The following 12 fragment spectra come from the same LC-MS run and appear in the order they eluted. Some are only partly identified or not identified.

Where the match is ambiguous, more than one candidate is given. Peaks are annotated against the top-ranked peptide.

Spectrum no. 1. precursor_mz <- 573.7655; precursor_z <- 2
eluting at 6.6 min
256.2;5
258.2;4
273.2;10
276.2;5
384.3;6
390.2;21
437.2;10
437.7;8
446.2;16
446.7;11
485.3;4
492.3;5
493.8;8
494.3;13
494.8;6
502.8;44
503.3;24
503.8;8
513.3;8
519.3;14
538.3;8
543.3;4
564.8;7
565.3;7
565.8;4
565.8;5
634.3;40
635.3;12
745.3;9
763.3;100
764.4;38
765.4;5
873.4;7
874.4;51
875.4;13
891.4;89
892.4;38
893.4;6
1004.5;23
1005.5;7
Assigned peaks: y2 +EK (276.2); y3 +N (390.2); y4 +E (519.3); y5 +D (634.3); y6 +E (763.3); y7 +Q (891.4); y7 2+ (446.2); y8 +I (1004.5); y8 2+ (502.8); y9 2+ +A (538.3); b3 +AAI (256.2); b4 +Q (384.3); b5 +E (513.3); y2-H2O (258.2); y6-H2O (745.3); y7-H2O (873.4); y7-NH3 (874.4); y7-H2O 2+ (437.2); y8-H2O 2+ (493.8); a5 (485.3); p-H2O 2+ (564.8); y5 isotope (635.3); y6 isotope (764.4); y7-NH3 isotope (875.4); y7 isotope (892.4); y8 isotope (1005.5)
Assignment: AAIQEDENEK, almost certain, 99%
Formula: C46H75N13O21
Protein: Lipid droplet organization protein LDO45 (LDO45, P40218)

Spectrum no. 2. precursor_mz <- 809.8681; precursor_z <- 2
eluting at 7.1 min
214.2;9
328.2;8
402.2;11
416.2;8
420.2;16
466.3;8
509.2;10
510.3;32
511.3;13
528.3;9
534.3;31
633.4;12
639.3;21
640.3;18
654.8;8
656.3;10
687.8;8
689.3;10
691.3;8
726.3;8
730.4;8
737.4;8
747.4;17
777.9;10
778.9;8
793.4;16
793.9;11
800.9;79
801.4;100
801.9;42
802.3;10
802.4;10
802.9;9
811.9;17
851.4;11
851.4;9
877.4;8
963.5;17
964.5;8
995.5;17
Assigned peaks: y4 (420.2); y5 +N (534.3); y6 +V (633.4); y7 +N (747.4); y9 +SE (963.5); y13 2+ (689.3); b6 (656.3); y4-H2O (402.2); y7-NH3 (730.4); b5-H2O (509.2); b5-NH3 (510.3); b6-NH3 (639.3); b7-NH3 (726.3); a2 (214.2); p-H2O 2+ (800.9); b5-NH3 isotope (511.3); y9 isotope (964.5)
Assignment: QIGNNESENVNSGEK, highly likely, 90%
Formula: C63H103N21O29
Protein: Myosin tail region-interacting protein MTI1 (BBC1, P47068)

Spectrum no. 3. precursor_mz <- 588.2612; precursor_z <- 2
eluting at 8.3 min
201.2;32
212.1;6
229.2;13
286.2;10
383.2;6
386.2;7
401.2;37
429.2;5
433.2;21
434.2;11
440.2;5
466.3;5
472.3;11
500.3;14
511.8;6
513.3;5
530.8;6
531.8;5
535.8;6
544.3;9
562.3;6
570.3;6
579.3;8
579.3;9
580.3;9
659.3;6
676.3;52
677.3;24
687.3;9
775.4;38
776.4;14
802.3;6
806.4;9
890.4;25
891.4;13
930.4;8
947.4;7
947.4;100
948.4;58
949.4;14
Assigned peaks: y4 (433.2); y5 +E (562.3); y6 +N (676.3); y7 +V (775.4); y8 +D (890.4); y9 +G (947.4); y10 2+ +I (530.8); b2 +DI (229.2); b3 +G (286.2); b4 +D (401.2); b5 +V (500.3); y5-H2O (544.3); y6-NH3 (659.3); y9-NH3 (930.4); b2-NH3 (212.1); b4-H2O (383.2); a2 (201.2); a5 (472.3); p-H2O 2+ (579.3); y6 isotope (677.3); y7 isotope (776.4); y8 isotope (891.4); y9 isotope (948.4)
Assignment: DIGDVNEDGNK, almost certain, 99%
Formula: C46H74N14O22
Protein: Calcium-transporting ATPase 2 (PMC1, P38929)

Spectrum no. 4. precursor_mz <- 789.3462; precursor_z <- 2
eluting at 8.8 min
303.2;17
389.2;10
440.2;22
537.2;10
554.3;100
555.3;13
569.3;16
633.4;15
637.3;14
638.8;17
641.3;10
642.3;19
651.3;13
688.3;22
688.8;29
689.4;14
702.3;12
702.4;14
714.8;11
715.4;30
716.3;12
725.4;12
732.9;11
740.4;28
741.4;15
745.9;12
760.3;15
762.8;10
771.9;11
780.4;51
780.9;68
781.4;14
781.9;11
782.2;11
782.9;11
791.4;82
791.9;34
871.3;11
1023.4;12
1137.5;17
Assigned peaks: y9 (1023.4); y10 +N (1137.5); y10 2+ (569.3); y12 2+ +TH (688.3); b3 +NST (303.2); b4 +H (440.2); b5 +N (554.3); b6 +P (651.3); b5-NH3 (537.2); b6-H2O (633.4); b5 isotope (555.3)
Assignment: NSTHNPSDNQFGMK isolated at M+1, more likely than not, 80%; else other, less likely, 20%

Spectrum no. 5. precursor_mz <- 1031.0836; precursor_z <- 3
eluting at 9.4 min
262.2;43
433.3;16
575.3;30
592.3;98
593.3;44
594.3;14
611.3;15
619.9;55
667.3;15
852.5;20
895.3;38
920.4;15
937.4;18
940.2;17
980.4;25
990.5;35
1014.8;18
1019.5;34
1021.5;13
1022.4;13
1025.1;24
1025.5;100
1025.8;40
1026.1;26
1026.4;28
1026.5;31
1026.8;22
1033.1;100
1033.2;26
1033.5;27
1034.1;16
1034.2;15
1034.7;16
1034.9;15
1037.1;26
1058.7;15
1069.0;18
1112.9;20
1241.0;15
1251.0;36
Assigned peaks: y5 (611.3); y18 2+ (1034.7); b5 (592.3); b9 (937.4); b19 2+ (1026.1); b23 2+ (1241.0); y19-H2O 2+ (1069.0); b9-NH3 (920.4); b5-NH3 or y15 3+ (575.3); b5 isotope (593.3)
Assignment: SYNNLGSNSSTNENDSNDHDSNNDFTTK, about even, 60%; else other, about even, 40%

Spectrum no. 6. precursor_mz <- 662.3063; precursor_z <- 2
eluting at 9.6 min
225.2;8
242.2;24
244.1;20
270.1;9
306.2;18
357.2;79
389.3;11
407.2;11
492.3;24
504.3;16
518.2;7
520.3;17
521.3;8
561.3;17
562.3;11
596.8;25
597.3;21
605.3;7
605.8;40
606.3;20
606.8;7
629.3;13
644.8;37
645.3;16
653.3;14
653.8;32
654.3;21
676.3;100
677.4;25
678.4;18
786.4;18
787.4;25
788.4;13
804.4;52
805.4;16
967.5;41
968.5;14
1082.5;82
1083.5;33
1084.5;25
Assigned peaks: y3 +LEK (389.3); y4 +D (504.3); y5 +G (561.3); y6 +N(+0.98) (676.3); y7 +Q (804.4); y8 +Y (967.5); y9 +D (1082.5); y10 2+ +Q (605.8); b2 +LQ (242.2); b3 +D (357.2); b4 +Y (520.3); y7-H2O (786.4); y7-NH3 (787.4); y10-H2O 2+ (596.8); b2-NH3 (225.2); a4 (492.3); p-H2O 2+ (653.3); y6 isotope (677.4); y7-NH3 isotope (788.4); y7 isotope (805.4); y8 isotope (968.5); y9 isotope (1083.5)
Assignment: LQDYQN(+0.98)GDLEK, highly likely, 95%
Formula: C56H86N14O23
Protein: Peptidyl-prolyl cis-trans isomerase CYP8 (CPR8, P53728)

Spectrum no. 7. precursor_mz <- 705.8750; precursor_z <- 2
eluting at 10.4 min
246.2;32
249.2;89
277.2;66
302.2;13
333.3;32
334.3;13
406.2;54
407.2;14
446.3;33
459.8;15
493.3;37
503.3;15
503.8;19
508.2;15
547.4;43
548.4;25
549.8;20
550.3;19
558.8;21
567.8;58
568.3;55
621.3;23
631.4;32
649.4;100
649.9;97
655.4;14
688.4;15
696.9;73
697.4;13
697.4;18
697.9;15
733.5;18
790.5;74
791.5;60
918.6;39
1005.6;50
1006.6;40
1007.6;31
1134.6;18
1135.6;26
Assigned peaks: y2 +VK (246.2); y3 +S (333.3); y4 +L (446.3); y5 +T (547.4); y6 +K(+58.01) (733.5); y7 +G (790.5); y8 +Q (918.6); y8 2+ (459.8); y9 +S (1005.6); y9 2+ (503.3); y10 +E (1134.6); y10 2+ (567.8); y11 2+ +Y (649.4); b2 +IY (277.2); b3 +E (406.2); b4 +S (493.3); b5 +Q (621.3); y10-H2O 2+ (558.8); a2 (249.2); p-H2O 2+ (696.9); b3 isotope (407.2); y9 isotope (1006.6)
Assignment: IYESQGK(+58.01)TLSVK, more likely than not, 75%; else other, less likely, 25%

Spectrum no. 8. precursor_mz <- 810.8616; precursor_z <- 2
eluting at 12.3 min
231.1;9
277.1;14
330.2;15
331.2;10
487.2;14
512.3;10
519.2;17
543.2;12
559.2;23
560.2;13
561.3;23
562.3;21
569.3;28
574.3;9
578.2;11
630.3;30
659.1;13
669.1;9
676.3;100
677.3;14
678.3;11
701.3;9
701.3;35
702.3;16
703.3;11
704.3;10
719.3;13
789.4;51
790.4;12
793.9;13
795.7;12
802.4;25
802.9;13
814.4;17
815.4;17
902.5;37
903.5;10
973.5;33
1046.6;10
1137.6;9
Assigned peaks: y4 (561.3); y5 +D (676.3); y6 +L (789.4); y7 +L (902.5); y8 +A (973.5); y8 2+ (487.2); b2 +EM(+15.99) (277.1); b7 (719.3); y4-H2O (543.2); b3-H2O (330.2); b5-H2O (559.2); b6-H2O (630.3); b7-H2O (701.3); b8-H2O (814.4); b8-NH3 (815.4); y5 isotope (677.3); y6 isotope (790.4); y7 isotope (903.5)
Assignment: EM(+15.99)ANDAALLDEEQR, highly likely, 90%
Formula: C64H105N19O28S
Protein: Syntaxin PEP12 (PEP12, P32854)

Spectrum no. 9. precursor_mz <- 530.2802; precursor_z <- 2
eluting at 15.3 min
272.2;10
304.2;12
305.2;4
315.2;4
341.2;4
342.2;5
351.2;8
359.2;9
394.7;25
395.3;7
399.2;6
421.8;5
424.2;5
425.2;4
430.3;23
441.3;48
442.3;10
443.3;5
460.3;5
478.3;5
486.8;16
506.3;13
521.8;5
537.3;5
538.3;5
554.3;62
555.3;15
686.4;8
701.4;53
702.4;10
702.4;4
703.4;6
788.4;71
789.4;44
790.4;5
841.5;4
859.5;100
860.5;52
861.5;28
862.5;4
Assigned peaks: y2 +ER (304.2); y3 +H (441.3); y4 +L (554.3); y5 +F (701.4); y5 2+ (351.2); y6 +S (788.4); y6 2+ (394.7); y7 +A (859.5); y7 2+ (430.3); y8 2+ +L (486.8); b3 +SLA (272.2); b4 +S (359.2); b5 +F (506.3); y3-NH3 (424.2); y4-NH3 (537.3); y7-H2O (841.5); b4-H2O (341.2); y3 isotope (442.3); y4 isotope (555.3); y5 isotope (702.4); y6 isotope (789.4); y7 isotope (860.5)
Assignment: SLASFLHER, almost certain, 99%
Formula: C47H74N14O14
Protein: Carboxypeptidase S (CPS1, P27614)

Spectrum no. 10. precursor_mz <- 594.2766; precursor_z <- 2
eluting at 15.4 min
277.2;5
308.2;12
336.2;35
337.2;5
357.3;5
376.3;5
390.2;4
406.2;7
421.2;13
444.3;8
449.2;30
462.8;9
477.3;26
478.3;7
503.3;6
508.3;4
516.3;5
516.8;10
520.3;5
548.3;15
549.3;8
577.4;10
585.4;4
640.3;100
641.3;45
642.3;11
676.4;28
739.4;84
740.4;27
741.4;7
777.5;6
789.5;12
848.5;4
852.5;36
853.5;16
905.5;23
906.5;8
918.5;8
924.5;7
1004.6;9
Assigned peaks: y3 +C(+57.02)AR (406.2); y4 +A (477.3); y5 +Y (640.3); y6 +V (739.4); y7 +L (852.5); y8 2+ +Y (508.3); b3 +N(+0.98)GY (336.2); b4 +L (449.2); b5 +V (548.3); b8-H2O (924.5); a3 (308.2); a4 (421.2); a5 (520.3); p-H2O 2+ (585.4); y4 isotope (478.3); y5 isotope (641.3); y6 isotope (740.4); y7 isotope (853.5)
Assignment: N(+0.98)GYLVYAC(+57.02)AR, almost certain, 98%
Formula: C52H78N14O16S
Protein: NADPH-dependent 1-acyldihydroxyacetone phosphate reductase (AYR1, P40471)

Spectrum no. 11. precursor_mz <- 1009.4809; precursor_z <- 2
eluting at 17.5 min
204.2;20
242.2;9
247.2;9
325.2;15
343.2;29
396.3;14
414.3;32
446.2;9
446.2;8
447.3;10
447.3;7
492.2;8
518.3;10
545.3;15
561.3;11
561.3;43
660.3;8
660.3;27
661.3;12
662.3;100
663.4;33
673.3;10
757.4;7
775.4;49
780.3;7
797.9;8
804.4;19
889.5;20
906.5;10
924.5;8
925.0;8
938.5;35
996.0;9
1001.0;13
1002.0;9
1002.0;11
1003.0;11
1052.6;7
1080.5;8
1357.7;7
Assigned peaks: y2 +GK (204.2); y4 +DQ (447.3); y5 +N (561.3); y6 +T (662.3); y7 +I (775.4); y8 +Y (938.5); y17 2+ (924.5); b3 +AVA (242.2); b4 +T (343.2); b5 +A (414.3); b6 +M (545.3); b7 +N(+0.98) (660.3); b9 +GS (804.4); b11 +YL (1080.5); y7-H2O (757.4); b4-H2O (325.2); b5-H2O (396.3); a11 (1052.6); b7 isotope (661.3); y6 isotope (663.4)
Assignment: AVATAMN(+0.98)GSYLYITNDQGK, highly likely, 95%
Formula: C87H136N22O31S
Protein: Vacuolar protein sorting/targeting protein VPS10 (PEP1, P32319)

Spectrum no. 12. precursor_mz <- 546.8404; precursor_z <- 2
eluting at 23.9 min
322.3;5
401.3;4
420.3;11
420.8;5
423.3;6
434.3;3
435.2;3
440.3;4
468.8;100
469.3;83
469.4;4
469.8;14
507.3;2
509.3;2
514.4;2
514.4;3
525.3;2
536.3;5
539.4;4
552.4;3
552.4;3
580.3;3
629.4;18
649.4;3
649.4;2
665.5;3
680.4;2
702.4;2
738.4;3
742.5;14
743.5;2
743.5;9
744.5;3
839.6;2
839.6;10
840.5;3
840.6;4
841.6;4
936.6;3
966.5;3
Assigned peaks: y3 +LIR (401.3); y4 +L (514.4); y5 +D (629.4); y6 +L (742.5); y7 +P (839.6); y7 2+ (420.3); y8 +P (936.6); y8 2+ (468.8); y6 isotope (743.5); y7 isotope (840.5)
Assignment: GVPPLDLLIR, almost certain, 99%
Formula: C51H89N13O13
Protein: Dehydrodolichyl diphosphate synthase complex subunit RER2 (RER2, P35196)

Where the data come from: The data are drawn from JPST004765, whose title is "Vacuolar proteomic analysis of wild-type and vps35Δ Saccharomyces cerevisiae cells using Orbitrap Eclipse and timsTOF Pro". Sample origin: Saccharomyces cerevisiae. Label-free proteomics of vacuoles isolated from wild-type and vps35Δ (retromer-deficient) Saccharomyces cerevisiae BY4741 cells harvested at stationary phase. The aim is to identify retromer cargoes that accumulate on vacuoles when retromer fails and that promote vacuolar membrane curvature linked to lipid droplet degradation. The sample: strain: BY4741; material: isolated vacuoles; genotype: vps35 deletion; time: stationary phase. Digestion protease: trypsin. The fragment scans are low resolution (about ±0.5 m/z).